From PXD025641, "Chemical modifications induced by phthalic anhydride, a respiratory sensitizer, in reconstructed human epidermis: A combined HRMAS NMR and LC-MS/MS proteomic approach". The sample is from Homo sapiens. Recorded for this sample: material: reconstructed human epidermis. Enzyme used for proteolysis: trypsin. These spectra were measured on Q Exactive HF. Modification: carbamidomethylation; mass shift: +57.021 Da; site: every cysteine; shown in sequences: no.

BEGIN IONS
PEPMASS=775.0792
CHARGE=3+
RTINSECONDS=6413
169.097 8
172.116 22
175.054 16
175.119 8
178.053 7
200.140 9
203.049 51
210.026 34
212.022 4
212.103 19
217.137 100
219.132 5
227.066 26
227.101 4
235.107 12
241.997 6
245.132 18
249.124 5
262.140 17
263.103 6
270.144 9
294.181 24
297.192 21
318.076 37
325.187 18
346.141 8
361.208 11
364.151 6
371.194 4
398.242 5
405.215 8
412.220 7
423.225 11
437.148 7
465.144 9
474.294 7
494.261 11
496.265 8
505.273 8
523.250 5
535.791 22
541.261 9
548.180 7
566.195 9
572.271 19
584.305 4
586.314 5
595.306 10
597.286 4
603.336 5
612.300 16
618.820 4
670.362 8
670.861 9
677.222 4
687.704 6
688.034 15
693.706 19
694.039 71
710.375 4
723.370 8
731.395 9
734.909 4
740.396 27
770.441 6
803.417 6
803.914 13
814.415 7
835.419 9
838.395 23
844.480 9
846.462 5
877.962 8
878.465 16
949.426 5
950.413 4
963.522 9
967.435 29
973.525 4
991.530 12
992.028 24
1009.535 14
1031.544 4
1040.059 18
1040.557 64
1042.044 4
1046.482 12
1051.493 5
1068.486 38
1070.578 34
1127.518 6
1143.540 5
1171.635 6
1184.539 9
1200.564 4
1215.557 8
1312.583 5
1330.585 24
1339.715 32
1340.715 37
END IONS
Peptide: MIPGGLSEAKPATPEIQEIVDK
Confidence in the match: confident
Also possible: none in contention
Modified residues: none
Formula: C102H171N25O34S
Mass error: +0.7 ppm
Intensity explained: 38%
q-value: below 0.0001
Source protein: Cystatin-A (CSTA, P01040)
Location: 1-22
Protein's organism: Homo sapiens
Fragment assignments: 217.137 is a2, 1340.715 is y12 iso1, 1070.578 is y9, 1339.715 is y12, 992.028 is y19²⁺ iso1, 535.791 is y9²⁺, 297.192 is AKP internal, 212.103 is PGG internal, 693.706 is y20³⁺, 245.132 is b2, 325.187 is IPGG internal, 1040.059 is y20²⁺, 262.140 is y2, 878.465 is y16²⁺ iso1, 991.530 is y19²⁺, 361.208 is y3, 844.480 is y7, 541.261 is PGGLSE internal, 670.861 is y12²⁺ iso1, 731.395 is y6, 270.144 is PAT internal, 877.962 is y16²⁺, 670.362 is y12²⁺, 474.294 is y4, 412.220 is PGGLS internal, 1171.635 is y10, 603.336 is y5, 398.242 is KPAT internal, 586.314 is y10²⁺, 597.286 is PEIQE internal, 618.820 is b13-NH3²⁺, 1031.544 is b20²⁺, 371.194 is EIQ internal, 710.375 is PEIQEI internal, 973.525 is y8